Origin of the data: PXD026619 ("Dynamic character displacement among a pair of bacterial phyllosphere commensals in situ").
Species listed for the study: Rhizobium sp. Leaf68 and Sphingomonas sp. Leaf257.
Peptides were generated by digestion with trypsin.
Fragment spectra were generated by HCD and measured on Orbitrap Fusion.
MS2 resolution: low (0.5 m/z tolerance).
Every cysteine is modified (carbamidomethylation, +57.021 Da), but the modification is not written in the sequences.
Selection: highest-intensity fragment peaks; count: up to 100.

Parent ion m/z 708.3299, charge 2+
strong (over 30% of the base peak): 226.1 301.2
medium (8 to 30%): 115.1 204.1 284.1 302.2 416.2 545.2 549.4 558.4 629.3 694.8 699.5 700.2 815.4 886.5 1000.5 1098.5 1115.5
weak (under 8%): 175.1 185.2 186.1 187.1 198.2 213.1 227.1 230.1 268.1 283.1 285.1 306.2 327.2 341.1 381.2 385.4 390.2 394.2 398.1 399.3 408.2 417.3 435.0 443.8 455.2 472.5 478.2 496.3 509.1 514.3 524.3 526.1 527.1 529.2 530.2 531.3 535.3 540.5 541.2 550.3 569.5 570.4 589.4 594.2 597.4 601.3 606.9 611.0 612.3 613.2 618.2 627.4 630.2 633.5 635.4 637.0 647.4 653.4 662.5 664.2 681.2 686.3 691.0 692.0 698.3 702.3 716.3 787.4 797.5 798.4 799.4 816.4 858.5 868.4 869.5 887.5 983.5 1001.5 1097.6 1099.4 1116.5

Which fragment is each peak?
204.1	y(2) +QG
301.2	y(3) +P
416.2	y(4) +D
530.2	y(5) +N
514.3	b(4)
629.3	b(5) +D
716.3	b(6) +S
815.4	b(7) +V
886.5	b(8) +A
1000.5	b(9) +N
1115.5	b(10) +D
558.4	b(10)^2
186.1	y(2)-H2O
284.1	y(3)-NH3
268.1	b(2)-NH3
496.3	b(4)-H2O
612.3	b(5)-NH3
698.3	b(6)-H2O
797.5	b(7)-H2O
798.4	b(7)-NH3
868.4	b(8)-H2O
869.5	b(8)-NH3
983.5	b(9)-NH3
1097.6	b(10)-H2O
1098.5	b(10)-NH3
549.4	b(10)-H2O^2
858.5	a(8)
699.5	p-H2O^2
417.3	y(4) isotope
613.2	b(5)-NH3 isotope
630.2	b(5) isotope
799.4	b(7)-NH3 isotope
816.4	b(7) isotope
887.5	b(8) isotope
1001.5	b(9) isotope
1099.4	b(10)-NH3 isotope
1116.5	b(10) isotope

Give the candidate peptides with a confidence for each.
QRQTDSVANDPQG (prob. 99%)

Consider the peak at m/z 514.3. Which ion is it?
It is b(4) at m/z 514.3: the first 4 residues (QRQT), charge 1+.